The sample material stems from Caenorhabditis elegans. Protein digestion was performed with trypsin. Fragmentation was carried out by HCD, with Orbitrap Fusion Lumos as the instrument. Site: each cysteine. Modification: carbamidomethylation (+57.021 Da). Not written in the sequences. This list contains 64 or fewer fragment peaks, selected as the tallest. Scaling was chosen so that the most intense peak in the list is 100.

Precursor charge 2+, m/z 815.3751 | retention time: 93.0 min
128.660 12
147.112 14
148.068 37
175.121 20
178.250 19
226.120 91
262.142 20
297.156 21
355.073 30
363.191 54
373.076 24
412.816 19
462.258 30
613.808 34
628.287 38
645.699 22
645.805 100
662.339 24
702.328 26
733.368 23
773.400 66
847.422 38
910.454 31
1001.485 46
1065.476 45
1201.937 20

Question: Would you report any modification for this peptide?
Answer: Yep: cyclisation to pyroglutamate on the N-terminus and oxidation on M7.

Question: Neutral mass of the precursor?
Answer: In daltons, 1628.736, from (m/z − 1.00728) × 2.

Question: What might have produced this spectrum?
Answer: [Gln->pyro-Glu]-QDLPQAM[Oxidation]NAAEVTDK
Match confidence: 99%

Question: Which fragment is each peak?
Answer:
147.112 y1
262.142 y2
297.156 int PQA
363.191 y3
462.258 y4
613.808 y12-CH4SO++
645.805 y12++
662.339 y6
733.368 y7
847.422 y8
1065.476 y10

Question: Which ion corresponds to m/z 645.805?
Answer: m/z 645.805, ion y12++, the last 12 residues (PQAMNAAEVTDK), charge 2+.